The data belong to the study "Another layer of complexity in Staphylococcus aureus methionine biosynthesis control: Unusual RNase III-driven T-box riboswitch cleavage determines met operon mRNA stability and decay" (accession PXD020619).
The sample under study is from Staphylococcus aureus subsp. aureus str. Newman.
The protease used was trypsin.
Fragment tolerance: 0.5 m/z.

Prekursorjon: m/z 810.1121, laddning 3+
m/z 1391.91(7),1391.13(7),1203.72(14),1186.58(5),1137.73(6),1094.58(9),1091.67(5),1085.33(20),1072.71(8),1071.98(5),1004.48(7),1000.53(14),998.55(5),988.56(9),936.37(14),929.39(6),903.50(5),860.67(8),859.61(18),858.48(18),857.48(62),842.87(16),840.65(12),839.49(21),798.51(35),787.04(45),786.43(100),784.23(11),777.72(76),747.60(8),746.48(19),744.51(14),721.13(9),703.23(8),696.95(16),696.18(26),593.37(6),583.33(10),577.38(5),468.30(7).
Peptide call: LQGLGAGFIPGTLNTEIYDSIIK[Label:13C(6)15N(2)]
P(correct): 90%
Competing matches: none
Monoisotopic mass: 2427.3141 Da
Precursor error: +0.2 ppm
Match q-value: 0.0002
From protein: Cysteine synthase (cysK, P63870)
Stretches of unproven order: L1-F8, P10-L13, N14-T15, E16-I17, S20-I22
Peak identities: y4 = 468.30, y5 = 583.33, b15^2 = 721.13, b8 = 744.51, y6 = 746.48, y6 iso1 = 747.60, y14-H2O^2 = 777.72, y14^2 = 786.43, b9-H2O = 839.49, b9-H2O iso1 = 840.65, y15^2 = 842.87, b9 = 857.48, b9 iso1 = 858.48, y8 = 988.56, y19-NH3^2 or y19-H2O^2 = 1000.53, y21-H2O^2 = 1085.33, y21^2 or b12-H2O = 1094.58, b22^2 = 1137.73, y10-NH3 = 1186.58, y10 = 1203.72